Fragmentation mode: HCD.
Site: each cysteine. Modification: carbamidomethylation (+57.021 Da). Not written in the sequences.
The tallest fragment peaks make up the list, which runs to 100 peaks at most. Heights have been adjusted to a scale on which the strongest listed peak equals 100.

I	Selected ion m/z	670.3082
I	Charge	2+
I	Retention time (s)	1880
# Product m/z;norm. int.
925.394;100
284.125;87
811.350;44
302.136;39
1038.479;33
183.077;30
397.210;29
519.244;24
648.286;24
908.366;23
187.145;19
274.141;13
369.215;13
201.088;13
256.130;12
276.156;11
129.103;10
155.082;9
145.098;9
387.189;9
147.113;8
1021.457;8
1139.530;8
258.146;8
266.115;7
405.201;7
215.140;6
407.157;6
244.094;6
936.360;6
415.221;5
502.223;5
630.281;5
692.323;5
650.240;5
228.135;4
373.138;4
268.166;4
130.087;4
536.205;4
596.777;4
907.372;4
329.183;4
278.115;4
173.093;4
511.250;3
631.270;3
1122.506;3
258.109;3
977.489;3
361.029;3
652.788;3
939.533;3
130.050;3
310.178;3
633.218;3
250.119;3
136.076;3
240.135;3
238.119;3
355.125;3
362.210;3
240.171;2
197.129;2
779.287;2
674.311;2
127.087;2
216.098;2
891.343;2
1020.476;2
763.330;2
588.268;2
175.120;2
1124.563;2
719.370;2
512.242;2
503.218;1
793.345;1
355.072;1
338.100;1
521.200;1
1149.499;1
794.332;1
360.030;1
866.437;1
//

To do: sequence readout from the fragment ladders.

Precursor neutral mass is 1338.602 Da (m/z 670.3082, charge state 2+).

With water plus a proton (19.018) as the starting point, the y ladder from the C-terminus reads:
y1 147.113: +128.095 = K
y2 276.156: +129.043 = E
y3 405.201: +129.045 = E
y4 519.244: +114.043 = N
y5 648.286: +129.042 = E
y6 811.350: +163.064 = Y
y7 925.394: +114.044 = N
y8 1038.479: +113.085 = L/I
y9 1139.530: +101.051 = T
Last y ion to MH+: 200.08 = a mass that would fit A + E

b series, reading in from the N-terminus, initial value a proton (1.007):
b1 130.050: +129.043 = a mass that would fit E
b2 201.088: +71.038 = A
b3 302.136: +101.048 = T
b4 415.221: +113.085 = L/I
b6 692.323: +277.102 = a mass that would fit N + Y

Combined: [gap 129.043]ATLNYENEEK. These steps give only the mass of each gap. Any L could be I.

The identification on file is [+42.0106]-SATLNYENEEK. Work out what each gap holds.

129.043 Da is [+42.0106]-S, whose residues add up to 129.043.
Total: 1338.594 Da calculated, 1338.602 Da from the precursor.

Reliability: 99%
Annotated peaks: 147.113 (y1 +K), 276.156 (y2 +E), 405.201 (y3 +E), 519.244 (y4 +N), 648.286 (y5 +E), 811.350 (y6 +Y), 925.394 (y7 +N), 1038.479 (y8 +L), 1139.530 (y9 +T), 130.050 (b1 +[+42.0106]-S), 201.088 (b2 +A), 302.136 (b3 +T), 415.221 (b4 +L), 692.323 (b6 +NY), 129.103 (y1-H2O), 130.087 (y1-NH3), 258.146 (y2-H2O), 387.189 (y3-H2O), 630.281 (y5-H2O), 793.345 (y6-H2O), 908.366 (y7-NH3), 1020.476 (y8-H2O), 1021.457 (y8-NH3), 1122.506 (y9-NH3), 596.777 (y10-H2O^2+), 183.077 (b2-H2O), 284.125 (b3-H2O), 397.210 (b4-H2O), 511.250 (b5-H2O), 512.242 (b5-NH3), 674.311 (b6-H2O), 173.093 (a2), 274.141 (a3), 187.145 (internal TL-CO), 197.129 (internal TL-H2O), 215.140 (internal TL), 216.098 (internal EN-CO), 228.135 (internal LN), 244.094 (internal EN), 250.119 (internal NY-CO), 278.115 (internal NY), 329.183 (internal TLN), 355.125 (internal ENE-H2O), 373.138 (internal ENE), 407.157 (internal NYE), 521.200 (internal NYEN), 536.205 (internal YENE), 136.076 (immonium Y)